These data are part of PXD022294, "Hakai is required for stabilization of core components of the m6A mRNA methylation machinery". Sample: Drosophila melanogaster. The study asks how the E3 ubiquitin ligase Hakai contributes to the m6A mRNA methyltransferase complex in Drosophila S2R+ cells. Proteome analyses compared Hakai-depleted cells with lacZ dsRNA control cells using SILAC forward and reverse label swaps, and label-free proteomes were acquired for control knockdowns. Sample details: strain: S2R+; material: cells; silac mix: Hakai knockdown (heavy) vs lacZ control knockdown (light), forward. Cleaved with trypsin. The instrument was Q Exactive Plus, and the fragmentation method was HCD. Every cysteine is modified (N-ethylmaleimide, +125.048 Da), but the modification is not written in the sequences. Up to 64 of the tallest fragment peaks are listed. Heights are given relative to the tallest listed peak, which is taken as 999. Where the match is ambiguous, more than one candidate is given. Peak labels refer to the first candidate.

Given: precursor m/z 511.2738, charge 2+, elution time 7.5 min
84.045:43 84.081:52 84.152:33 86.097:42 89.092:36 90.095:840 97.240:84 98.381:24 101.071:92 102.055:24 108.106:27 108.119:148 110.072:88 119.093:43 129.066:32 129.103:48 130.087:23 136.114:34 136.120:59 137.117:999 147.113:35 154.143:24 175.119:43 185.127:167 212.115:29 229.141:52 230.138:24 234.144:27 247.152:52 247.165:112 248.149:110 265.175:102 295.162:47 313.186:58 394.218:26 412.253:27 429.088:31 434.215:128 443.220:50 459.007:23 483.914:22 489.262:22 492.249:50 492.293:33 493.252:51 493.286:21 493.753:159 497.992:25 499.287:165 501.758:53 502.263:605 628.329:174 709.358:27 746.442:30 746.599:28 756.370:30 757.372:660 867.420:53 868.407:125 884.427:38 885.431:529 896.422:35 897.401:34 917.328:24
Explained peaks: 185.127 y1+, 313.186 y2+, 412.253 y3+, 499.287 y4+, 628.329 y5+, 757.372 y6+, 885.431 y7+, 443.220 y7++, 265.175 b2+, 394.218 b3+, 709.358 b6+, 867.420 y7-H2O+, 868.407 y7-NH3+, 434.215 y7-H2O++, 247.165 b2-H2O+, 248.149 b2-NH3+, 502.263 parent-H2O++, 84.045 imm(E-H2O), 101.071 imm(Q), 102.055 imm(E)
Sequences that fit:
1. K[Label:13C(6)15N(2)]QEESVQR[Label:13C(6)15N(4)], 99%
Chemical formula: C28[13C]12H70N8[15N]6O16 | Theoretical neutral mass: 1020.5319 Da | Precursor mass error: +1.1 ppm | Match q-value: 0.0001 | Protein match: ATPase family AAA domain-containing protein 3A homolog (bor, Q9VEX6) | Residues: 164-171 | Protein's organism: Drosophila melanogaster | Measured neutral mass: 1020.533 Da | Order not shown by the fragments: none